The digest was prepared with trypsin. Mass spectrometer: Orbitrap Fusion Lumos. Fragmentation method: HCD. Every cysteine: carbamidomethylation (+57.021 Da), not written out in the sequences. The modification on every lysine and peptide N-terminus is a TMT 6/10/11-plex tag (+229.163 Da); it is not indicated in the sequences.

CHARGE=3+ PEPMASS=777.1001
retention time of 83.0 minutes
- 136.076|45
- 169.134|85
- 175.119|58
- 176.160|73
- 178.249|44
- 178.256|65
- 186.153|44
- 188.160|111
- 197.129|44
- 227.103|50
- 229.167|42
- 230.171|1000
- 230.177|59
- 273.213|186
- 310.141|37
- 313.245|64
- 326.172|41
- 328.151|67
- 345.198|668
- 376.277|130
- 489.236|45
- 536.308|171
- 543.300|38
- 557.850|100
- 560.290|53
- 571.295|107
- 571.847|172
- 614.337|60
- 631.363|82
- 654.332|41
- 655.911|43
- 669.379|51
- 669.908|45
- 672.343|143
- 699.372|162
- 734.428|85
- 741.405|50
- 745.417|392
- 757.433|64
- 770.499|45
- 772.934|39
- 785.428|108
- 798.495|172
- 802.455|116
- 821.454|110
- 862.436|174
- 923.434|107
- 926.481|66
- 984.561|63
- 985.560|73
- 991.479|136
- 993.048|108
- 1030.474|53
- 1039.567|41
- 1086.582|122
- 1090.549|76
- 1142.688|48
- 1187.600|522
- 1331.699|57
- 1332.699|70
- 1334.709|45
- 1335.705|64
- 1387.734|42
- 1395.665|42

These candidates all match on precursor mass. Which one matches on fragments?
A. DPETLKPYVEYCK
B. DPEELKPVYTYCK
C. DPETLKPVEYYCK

Answer: C (DPETLKPVEYYCK).

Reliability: 99%
Annotation: y1 376.277, y2 536.308, y3 699.372, y4 862.436, y5 991.479, y6 1090.549, y7 1187.600, y8^2 772.934, y12^2 993.048, b1 345.198, b3 571.295, b4 672.343, b5 785.428, b6 1142.688, b6^2 571.847, b8^2 669.908, b9^2 734.428, b4-H2O 654.332, a3 543.300, a5 757.433, int PV-CO 169.134, int PV 197.129, int PE 227.103, int PET-H2O 310.141, int PVE 326.172, int PET 328.151, int PVEY 489.236, int PETLK 798.495, Imm-Y 136.076, tag ion 230.171